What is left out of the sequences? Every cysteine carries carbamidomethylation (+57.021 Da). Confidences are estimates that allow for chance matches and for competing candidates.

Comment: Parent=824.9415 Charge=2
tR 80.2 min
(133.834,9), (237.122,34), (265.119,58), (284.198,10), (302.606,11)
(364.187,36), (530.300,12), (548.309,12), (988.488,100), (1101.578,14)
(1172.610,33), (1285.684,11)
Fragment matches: [(988.488, "y8+"), (1101.578, "y9+"), (1172.610, "y10+"), (1285.684, "y11+"), (265.119, "b2+"), (364.187, "b3+"), (548.309, "b5+"), (530.300, "b5-H2O+"), (237.122, "a2+"), (284.198, "VIA internal")]
Best match: TYVIALPCVDVKDR (90%)
Calculated monoisotopic mass: 1647.8654 Da
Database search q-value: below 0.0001

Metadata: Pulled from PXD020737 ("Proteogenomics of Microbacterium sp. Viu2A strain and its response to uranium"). Species: Microbacterium sp. Sample details: strain: Viu2A. The protein sample was treated with trypsin for digestion. MS/MS acquired on Q Exactive HF.